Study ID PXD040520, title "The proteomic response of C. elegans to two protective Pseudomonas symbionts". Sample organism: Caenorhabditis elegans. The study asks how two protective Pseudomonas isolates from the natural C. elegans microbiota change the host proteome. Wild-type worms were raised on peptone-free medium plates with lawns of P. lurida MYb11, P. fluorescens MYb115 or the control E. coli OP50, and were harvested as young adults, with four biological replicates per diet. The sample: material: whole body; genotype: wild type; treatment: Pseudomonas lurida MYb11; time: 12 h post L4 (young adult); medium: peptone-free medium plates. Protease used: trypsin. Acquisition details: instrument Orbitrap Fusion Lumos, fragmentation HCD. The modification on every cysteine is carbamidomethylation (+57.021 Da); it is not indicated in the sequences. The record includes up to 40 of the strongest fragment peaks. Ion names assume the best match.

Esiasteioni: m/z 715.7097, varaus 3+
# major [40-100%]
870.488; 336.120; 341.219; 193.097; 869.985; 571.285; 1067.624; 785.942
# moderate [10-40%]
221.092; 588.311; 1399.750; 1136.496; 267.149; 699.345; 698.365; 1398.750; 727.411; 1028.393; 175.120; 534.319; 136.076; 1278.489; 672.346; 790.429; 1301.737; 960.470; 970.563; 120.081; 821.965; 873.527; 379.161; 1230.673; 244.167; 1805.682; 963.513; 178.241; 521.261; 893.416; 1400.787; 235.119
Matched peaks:
870.488  y18(2+) isotope
336.120  b3
341.219  y3
193.097  a2
869.985  y18(2+)
1067.624  y11
785.942  y16(2+)
221.092  b2
534.319  y11(2+)
136.076  Imm-Y
1301.737  y13
970.563  y10
873.527  y9
244.167  y2
235.119  int PH
Top hit: GYDAPAPTAPHPPPPAPVAPPK, probability 90%
Mods: none
Molecular formula: C101H149N25O27
Monoisotopic mass: 2144.1055 Da
Mass error: +0.8 ppm
Explained intensity: 55%
Backbone bonds with an ion: 10 of 21
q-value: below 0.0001
Protein match: Nematode cuticle collagen N-terminal domain-containing protein (col-63, Q94399)
Observed mass: 2144.107 Da
Order taken from the database: G1-Y2, P5-A6, P7-A9, P10-H11, P14-A19, P21-K22